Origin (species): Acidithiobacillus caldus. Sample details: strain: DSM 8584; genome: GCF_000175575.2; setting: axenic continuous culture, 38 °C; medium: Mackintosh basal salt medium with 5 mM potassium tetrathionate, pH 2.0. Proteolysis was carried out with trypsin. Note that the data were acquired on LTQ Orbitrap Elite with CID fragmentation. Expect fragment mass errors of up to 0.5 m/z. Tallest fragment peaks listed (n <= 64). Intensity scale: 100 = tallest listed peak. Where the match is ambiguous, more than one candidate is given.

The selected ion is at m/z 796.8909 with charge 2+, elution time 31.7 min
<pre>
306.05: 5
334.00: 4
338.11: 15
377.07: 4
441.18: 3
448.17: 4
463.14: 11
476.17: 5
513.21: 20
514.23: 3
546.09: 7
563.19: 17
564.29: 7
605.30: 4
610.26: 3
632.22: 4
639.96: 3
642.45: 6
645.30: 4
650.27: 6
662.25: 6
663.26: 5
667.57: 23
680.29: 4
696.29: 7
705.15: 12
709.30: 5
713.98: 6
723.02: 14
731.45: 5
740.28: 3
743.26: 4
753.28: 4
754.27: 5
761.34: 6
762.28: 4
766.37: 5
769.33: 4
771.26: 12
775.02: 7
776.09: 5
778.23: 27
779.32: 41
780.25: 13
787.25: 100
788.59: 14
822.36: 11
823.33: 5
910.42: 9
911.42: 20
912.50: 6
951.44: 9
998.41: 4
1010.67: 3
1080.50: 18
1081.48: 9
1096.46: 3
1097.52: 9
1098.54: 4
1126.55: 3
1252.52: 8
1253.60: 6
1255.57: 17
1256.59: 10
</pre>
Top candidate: IARGDEELNQEYR
Confidence: 0.99
Monoisotopic mass: 1591.7590 Da | Precursor mass error: +5.1 ppm | Explained intensity: 27% | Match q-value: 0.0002 | Measured neutral mass: 1591.767 Da | Residues the ladder does not order: A2-R3, G4-D5, Y12-R13
Matched peaks:
y2: 338.11
y7^2+: 476.17
b5: 513.21
b5 13C: 514.23
y5: 709.30
y12^2+: 740.28
b7-18: 753.28
b7-17: 754.27
b7: 771.26
y6: 822.36
y6 13C: 823.33
y7: 951.44
b9: 998.41
y8: 1080.50
y8 13C: 1081.48
b10: 1126.55
y10: 1252.52
y10 13C: 1253.60
b11: 1255.57
b11 13C: 1256.59